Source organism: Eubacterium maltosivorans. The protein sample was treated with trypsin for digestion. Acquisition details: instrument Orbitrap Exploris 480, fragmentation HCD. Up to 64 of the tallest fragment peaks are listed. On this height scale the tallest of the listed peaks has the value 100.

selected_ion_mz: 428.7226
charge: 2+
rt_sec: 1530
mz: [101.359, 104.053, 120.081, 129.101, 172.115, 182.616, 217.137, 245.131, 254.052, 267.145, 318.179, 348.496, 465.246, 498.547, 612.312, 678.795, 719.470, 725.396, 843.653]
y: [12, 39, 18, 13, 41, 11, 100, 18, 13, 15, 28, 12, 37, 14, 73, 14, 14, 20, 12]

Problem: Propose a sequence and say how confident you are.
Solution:
1) MIFFGNK, 99%

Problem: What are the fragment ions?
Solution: 104.053 [Imm-M], 120.081 [Imm-F], 129.101 [y_1-18], 217.137 [a_2], 245.131 [b_2], 318.179 [y_3], 465.246 [y_4], 612.312 [y_5], 725.396 [y_6]